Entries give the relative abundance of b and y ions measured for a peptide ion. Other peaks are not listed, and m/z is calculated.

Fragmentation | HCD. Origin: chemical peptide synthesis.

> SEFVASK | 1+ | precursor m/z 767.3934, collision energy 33
147.113 14 y1
217.082 58 b2
234.145 28 y2
305.182 51 y3
364.150 100 b3
404.250 20 y4
463.219 26 b4
534.256 7 b5
551.319 13 y5

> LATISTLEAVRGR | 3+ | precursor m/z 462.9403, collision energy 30
185.128 17 b2
232.140 2 y2
279.677 4 y5 2+
286.176 6 b3
388.242 1 y3
400.741 4 y7 2+
451.264 12 y8 2+
487.310 1 y4
494.780 81 y9 2+
551.322 29 y10 2+
558.347 2 y5
601.846 100 y11 2+
606.851 7 b12 2+
637.365 46 y12 2+
687.390 1 y6
988.553 1 y9

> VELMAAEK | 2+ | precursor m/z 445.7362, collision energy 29
147.113 9 y1
229.118 54 b2
276.155 10 y2
342.202 6 b3
347.193 15 y3
418.230 23 y4
549.270 32 y5
662.354 100 y6
791.397 48 y7

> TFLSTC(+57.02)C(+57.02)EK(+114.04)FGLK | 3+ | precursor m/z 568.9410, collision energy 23
147.113 3 y1
249.123 25 b2
260.197 2 y2
317.218 2 y3
362.207 3 b3
464.287 2 y4
550.287 2 b5
578.268 3 y8 2+
628.792 8 y9 2+
672.308 31 y10 2+
706.425 2 y5
728.850 100 y11 2+
802.384 7 y12 2+
835.467 1 y6
995.498 2 y7